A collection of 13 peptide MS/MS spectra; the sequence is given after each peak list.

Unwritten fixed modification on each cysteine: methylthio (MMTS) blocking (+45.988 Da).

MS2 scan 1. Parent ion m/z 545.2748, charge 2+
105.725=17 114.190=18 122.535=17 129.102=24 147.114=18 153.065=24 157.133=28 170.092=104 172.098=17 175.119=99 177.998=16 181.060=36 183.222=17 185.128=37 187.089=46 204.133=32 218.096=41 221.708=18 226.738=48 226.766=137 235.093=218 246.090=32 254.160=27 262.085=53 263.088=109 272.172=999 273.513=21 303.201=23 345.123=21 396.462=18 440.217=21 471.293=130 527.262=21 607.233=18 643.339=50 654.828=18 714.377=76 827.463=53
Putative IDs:
  CILAGDPAVGK (prob. 99%)
Peak identities: 147.114 -> y1; 204.133 -> y2; 303.201 -> y3; 471.293 -> y5; 643.339 -> y7; 714.377 -> y8; 827.463 -> y9; 263.088 -> b2; 129.102 -> y1-H2O; 235.093 -> a2

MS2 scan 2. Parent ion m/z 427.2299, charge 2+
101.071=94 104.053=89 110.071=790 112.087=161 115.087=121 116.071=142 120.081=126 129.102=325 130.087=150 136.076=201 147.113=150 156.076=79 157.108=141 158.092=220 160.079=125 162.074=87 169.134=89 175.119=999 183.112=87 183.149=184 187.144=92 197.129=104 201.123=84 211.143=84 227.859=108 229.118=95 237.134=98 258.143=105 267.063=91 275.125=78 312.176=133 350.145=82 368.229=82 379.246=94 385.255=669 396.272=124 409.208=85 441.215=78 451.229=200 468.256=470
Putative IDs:
  LDALEHR (prob. 85%)
Peak identities: 175.119 -> y1; 312.176 -> y2; 441.215 -> y3; 229.118 -> b2; 157.108 -> y1-H2O; 158.092 -> y1-NH3; 201.123 -> a2; 451.229 -> int ALEH; 110.071 -> imm H; 112.087 -> imm R-NH3

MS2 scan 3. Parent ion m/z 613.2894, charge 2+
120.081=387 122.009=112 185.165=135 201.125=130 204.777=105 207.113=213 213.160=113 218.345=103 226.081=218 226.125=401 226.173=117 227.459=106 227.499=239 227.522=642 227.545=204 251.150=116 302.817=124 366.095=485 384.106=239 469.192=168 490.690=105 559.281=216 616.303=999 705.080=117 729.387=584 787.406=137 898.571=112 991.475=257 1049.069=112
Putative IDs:
  FSCIIGPNGSGK (prob. 90%)
Peak identities: 559.281 -> y6; 616.303 -> y7; 729.387 -> y8; 991.475 -> y10; 384.106 -> b3; 366.095 -> b3-H2O; 207.113 -> a2; 120.081 -> imm F

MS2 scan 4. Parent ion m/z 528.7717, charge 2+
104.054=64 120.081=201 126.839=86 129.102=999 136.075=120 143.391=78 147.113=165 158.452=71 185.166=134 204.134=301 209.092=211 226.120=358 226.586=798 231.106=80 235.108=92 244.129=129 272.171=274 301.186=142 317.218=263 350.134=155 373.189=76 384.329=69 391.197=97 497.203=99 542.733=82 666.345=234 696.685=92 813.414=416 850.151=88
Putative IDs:
  DKFSFDLGK (prob. 99%)
Peak identities: 147.113 -> y1; 204.134 -> y2; 317.218 -> y3; 666.345 -> y6; 813.414 -> y7; 244.129 -> b2; 391.197 -> b3; 129.102 -> y1-H2O; 226.120 -> b2-H2O; 373.189 -> b3-H2O; 231.106 -> b4-NH3++; 350.134 -> int SFD; 497.203 -> int FSFD; 120.081 -> imm F

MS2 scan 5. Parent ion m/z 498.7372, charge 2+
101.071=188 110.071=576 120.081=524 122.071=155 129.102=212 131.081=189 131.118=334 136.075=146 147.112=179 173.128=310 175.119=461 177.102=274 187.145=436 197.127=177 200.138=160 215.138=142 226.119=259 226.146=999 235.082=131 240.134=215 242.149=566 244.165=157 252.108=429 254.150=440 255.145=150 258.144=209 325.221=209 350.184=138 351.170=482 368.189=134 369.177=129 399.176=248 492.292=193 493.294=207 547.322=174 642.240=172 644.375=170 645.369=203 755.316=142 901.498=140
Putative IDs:
  LQISMCQK (prob. 90%)
Peak identities: 147.112 -> y1; 642.240 -> y5; 755.316 -> y6; 242.149 -> b2; 129.102 -> y1-H2O; 258.144 -> y2-NH3; 101.071 -> imm Q

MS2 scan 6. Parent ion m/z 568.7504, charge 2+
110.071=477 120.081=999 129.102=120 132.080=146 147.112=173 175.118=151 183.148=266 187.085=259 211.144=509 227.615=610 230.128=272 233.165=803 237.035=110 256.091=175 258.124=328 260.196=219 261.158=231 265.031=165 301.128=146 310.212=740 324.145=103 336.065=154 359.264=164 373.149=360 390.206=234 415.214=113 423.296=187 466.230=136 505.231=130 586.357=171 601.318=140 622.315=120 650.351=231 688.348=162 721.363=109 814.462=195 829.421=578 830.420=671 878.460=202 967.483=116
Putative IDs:
  DCALSPDELK (prob. 90%)
Peak identities: 147.112 -> y1; 260.196 -> y2; 601.318 -> y5; 688.348 -> y6; 265.031 -> b2; 336.065 -> b3; 129.102 -> y1-H2O; 237.035 -> a2

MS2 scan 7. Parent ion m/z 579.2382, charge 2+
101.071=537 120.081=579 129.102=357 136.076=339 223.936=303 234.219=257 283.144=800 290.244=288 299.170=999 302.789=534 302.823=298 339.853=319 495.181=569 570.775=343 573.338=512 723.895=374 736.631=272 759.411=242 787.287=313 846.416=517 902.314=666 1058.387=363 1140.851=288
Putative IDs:
  VGVDYEGGGCR (prob. 90%)
Peak identities: 495.181 -> y5; 787.287 -> y7; 902.314 -> y8; 1058.387 -> y10; 129.102 -> a2; 136.076 -> imm Y

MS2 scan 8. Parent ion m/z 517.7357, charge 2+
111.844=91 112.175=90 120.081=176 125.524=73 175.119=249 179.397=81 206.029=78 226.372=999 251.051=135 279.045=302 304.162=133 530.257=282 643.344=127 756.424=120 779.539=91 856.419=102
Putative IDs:
  CEILPEER (prob. 99%)
Peak identities: 175.119 -> y1; 304.162 -> y2; 530.257 -> y4; 643.344 -> y5; 756.424 -> y6; 279.045 -> b2; 251.051 -> a2

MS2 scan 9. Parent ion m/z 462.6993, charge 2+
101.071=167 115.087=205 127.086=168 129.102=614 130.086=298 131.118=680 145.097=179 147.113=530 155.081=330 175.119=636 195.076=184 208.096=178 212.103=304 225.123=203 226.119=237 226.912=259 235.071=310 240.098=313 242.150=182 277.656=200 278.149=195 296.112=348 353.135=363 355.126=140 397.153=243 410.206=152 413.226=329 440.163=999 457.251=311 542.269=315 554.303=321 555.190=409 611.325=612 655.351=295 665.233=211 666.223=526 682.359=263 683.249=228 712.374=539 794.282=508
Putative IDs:
  IQQDSGCK (prob. 99%)
Peak identities: 147.113 -> y1; 296.112 -> y2; 353.135 -> y3; 440.163 -> y4; 555.190 -> y5; 683.249 -> y6; 242.150 -> b2; 129.102 -> y1-H2O; 130.086 -> y1-NH3; 665.233 -> y6-H2O; 666.223 -> y6-NH3; 794.282 -> y7-NH3; 397.153 -> y7-H2O++; 225.123 -> b2-NH3; 101.071 -> imm Q

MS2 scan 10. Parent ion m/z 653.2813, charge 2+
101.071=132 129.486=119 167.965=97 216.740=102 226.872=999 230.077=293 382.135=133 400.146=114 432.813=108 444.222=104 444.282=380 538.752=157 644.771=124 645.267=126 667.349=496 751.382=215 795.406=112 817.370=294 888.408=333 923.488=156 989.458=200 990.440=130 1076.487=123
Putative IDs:
  DNSTACSHPVTK (prob. 90%)
Peak identities: 444.282 -> y4; 817.370 -> y7; 888.408 -> y8; 989.458 -> y9; 1076.487 -> y10; 538.752 -> y10++; 230.077 -> b2; 400.146 -> b4-H2O; 644.771 -> precursor-NH3++; 645.267 -> precursor-NH3++ 13C

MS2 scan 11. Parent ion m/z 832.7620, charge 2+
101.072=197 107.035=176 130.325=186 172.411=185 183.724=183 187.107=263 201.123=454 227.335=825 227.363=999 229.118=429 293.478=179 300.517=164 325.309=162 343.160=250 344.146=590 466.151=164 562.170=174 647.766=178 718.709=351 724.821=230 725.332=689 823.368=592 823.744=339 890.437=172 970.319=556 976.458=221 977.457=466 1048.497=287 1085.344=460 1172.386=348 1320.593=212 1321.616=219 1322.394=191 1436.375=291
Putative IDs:
  DLDCSDGSDEEECR (prob. 90%)
Peak identities: 970.319 -> y8; 1085.344 -> y9; 1172.386 -> y10; 718.709 -> y12++; 229.118 -> b2; 344.146 -> b3; 562.170 -> b5-H2O; 201.123 -> a2

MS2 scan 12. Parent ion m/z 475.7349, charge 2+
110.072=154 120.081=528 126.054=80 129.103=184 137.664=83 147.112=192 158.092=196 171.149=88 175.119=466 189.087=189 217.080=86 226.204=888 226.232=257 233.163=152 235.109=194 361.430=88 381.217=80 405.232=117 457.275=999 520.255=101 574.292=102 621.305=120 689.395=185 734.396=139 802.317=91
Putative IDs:
  SEITDMVR (prob. 99%)
Peak identities: 175.119 -> y1; 405.232 -> y3; 520.255 -> y4; 621.305 -> y5; 734.396 -> y6; 217.080 -> b2; 158.092 -> y1-NH3; 189.087 -> a2

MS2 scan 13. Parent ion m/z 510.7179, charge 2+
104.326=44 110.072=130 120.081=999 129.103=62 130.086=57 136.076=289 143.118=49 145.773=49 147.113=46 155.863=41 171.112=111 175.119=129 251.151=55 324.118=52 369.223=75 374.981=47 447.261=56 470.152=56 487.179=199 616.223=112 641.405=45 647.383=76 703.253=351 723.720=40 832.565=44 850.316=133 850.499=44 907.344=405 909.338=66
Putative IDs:
  LGFSEYCR (prob. 99%)
Peak identities: 175.119 -> y1; 324.118 -> y2; 487.179 -> y3; 616.223 -> y4; 703.253 -> y5; 850.316 -> y6; 907.344 -> y7; 171.112 -> b2; 470.152 -> y3-NH3; 143.118 -> a2; 120.081 -> imm F; 136.076 -> imm Y

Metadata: The sample was sourced from Homo sapiens. The study introduces a peroxisome-targeted 3XHA epitope tag (PEROXO-Tag) and an anti-HA immunoprecipitation workflow for rapid isolation of peroxisomes from HEK293T cells, characterised by proteomics. Experimental condition: strain: HEK293T; material: whole-cell lysate; extract: none (whole-cell digest); pool: Control-PEROXO and HA-PEROXO cells combined, high pH fractionated. The protease used was trypsin. The instrument in this experiment was Q Exactive HF-X.